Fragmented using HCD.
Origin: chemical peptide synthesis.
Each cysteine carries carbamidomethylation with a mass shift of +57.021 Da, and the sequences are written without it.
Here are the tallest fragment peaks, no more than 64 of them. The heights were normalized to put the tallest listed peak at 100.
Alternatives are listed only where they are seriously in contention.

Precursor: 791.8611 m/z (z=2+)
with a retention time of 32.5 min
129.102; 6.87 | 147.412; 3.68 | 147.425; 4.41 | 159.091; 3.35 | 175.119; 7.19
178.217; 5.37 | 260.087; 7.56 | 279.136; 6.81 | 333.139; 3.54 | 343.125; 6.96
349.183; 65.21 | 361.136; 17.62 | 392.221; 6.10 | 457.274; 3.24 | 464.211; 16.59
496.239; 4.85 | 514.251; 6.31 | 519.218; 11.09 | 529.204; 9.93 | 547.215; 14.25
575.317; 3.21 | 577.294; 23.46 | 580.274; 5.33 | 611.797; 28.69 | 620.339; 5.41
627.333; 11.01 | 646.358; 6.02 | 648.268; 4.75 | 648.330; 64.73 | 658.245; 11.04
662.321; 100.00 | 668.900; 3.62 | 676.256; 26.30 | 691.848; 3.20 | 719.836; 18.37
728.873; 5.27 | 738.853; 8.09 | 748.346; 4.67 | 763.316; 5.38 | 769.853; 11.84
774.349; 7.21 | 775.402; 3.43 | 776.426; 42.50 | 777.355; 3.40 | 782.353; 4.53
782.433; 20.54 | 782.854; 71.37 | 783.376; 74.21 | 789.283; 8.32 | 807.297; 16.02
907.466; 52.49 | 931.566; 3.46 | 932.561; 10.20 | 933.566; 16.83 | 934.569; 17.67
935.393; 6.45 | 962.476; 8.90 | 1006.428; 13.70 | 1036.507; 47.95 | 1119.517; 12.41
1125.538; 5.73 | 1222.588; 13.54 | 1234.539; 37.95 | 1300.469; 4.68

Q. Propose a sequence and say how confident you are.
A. SGDTWEMKALDSSR [near certain, 99%]

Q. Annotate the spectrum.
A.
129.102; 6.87 [unassigned] | 147.412; 3.68 [unassigned] | 147.425; 4.41 [unassigned] | 159.091; 3.35 [imm(W)] | 175.119; 7.19 [y1]
178.217; 5.37 [unassigned] | 260.087; 7.56 [b3] | 279.136; 6.81 [unassigned] | 333.139; 3.54 [a4] | 343.125; 6.96 [b4-H2O]
349.183; 65.21 [y3] | 361.136; 17.62 [b4] | 392.221; 6.10 [unassigned] | 457.274; 3.24 [unassigned] | 464.211; 16.59 [y4]
496.239; 4.85 [unassigned] | 514.251; 6.31 [unassigned] | 519.218; 11.09 [a5] | 529.204; 9.93 [b5-H2O] | 547.215; 14.25 [b5]
575.317; 3.21 [unassigned] | 577.294; 23.46 [y5] | 580.274; 5.33 [unassigned] | 611.797; 28.69 [y10++] | 620.339; 5.41 [unassigned]
627.333; 11.01 [unassigned] | 646.358; 6.02 [unassigned] | 648.268; 4.75 [unassigned] | 648.330; 64.73 [y6] | 658.245; 11.04 [b6-H2O]
662.321; 100.00 [y11++] | 668.900; 3.62 [unassigned] | 676.256; 26.30 [b6] | 691.848; 3.20 [unassigned] | 719.836; 18.37 [y12++]
728.873; 5.27 [unassigned] | 738.853; 8.09 [unassigned] | 748.346; 4.67 [y13++] | 763.316; 5.38 [unassigned] | 769.853; 11.84 [unassigned]
774.349; 7.21 [unassigned] | 775.402; 3.43 [unassigned] | 776.426; 42.50 [y7] | 777.355; 3.40 [unassigned] | 782.353; 4.53 [unassigned]
782.433; 20.54 [unassigned] | 782.854; 71.37 [parent-H2O++] | 783.376; 74.21 [unassigned] | 789.283; 8.32 [b7-H2O] | 807.297; 16.02 [b7]
907.466; 52.49 [y8] | 931.566; 3.46 [unassigned] | 932.561; 10.20 [unassigned] | 933.566; 16.83 [unassigned] | 934.569; 17.67 [unassigned]
935.393; 6.45 [b8] | 962.476; 8.90 [unassigned] | 1006.428; 13.70 [b9] | 1036.507; 47.95 [y9] | 1119.517; 12.41 [b10]
1125.538; 5.73 [unassigned] | 1222.588; 13.54 [y10] | 1234.539; 37.95 [b11] | 1300.469; 4.68 [unassigned]

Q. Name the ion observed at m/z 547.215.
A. m/z 547.215 is identified as b5, representing the first 5 residues (SGDTW), charge 1+.

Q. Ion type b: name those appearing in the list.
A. b3, b4, b5, b6, b7, b8, b9, b10 and b11.

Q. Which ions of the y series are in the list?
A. y1, y3, y4, y5, y6, y7, y8, y9, y10, y11, y12 and y13.

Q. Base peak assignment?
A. The ion y11++ gives the peak at m/z 662.321; it corresponds to the last 11 residues (TWEMKALDSSR), charge 2+.